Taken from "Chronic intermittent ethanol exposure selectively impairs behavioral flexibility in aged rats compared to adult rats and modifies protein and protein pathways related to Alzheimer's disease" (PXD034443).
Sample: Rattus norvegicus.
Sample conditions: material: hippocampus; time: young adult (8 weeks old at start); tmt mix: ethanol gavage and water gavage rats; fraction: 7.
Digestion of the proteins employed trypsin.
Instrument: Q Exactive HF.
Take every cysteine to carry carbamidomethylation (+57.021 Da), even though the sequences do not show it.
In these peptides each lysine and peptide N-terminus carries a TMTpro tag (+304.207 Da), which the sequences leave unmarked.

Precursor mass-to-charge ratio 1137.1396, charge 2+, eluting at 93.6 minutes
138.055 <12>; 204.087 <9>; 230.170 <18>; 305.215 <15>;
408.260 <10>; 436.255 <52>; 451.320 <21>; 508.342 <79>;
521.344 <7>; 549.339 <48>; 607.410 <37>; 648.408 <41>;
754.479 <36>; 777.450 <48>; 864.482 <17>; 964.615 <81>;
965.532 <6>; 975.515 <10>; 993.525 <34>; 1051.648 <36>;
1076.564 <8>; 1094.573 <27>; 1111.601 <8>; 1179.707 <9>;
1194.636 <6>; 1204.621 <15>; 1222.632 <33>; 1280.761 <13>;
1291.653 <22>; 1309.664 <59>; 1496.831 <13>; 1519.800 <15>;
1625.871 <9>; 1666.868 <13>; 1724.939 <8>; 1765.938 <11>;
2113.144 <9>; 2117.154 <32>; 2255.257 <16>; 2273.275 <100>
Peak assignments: tag ion (305.215) | a1+ (408.260) | b1+ (436.255) | y1+ (451.320) | y2+ (508.342) | a2+ (521.344) | b2+ (549.339) | y3+ (607.410) | b3+ (648.408) | y4+ (754.479) | b4+ (777.450) | b5+ (864.482) | y6+ (964.615) | a6+ (965.532) | b6-H2O+ (975.515) | b6+ (993.525) | y7+ (1051.648) | b7-H2O+ (1076.564) | b7+ (1094.573) | y8+ (1179.707) | a8+ (1194.636) | b8-H2O+ (1204.621) | b8+ (1222.632) | y9+ (1280.761) | b9-H2O+ (1291.653) | b9+ (1309.664) | y11+ (1496.831) | b11+ (1519.800) | y12+ (1625.871) | b12+ (1666.868) | y13+ (1724.939) | b13+ (1765.938) | precursor+ (2273.275)
Best hit: MIVESETQSPLFVGK, 0.99
Modifications: only the fixed ones | Mass error: +0.5 ppm | Intensity explained: 90% | Measured neutral mass: 2272.265 Da | Peptide ends: one end was not made by the enzyme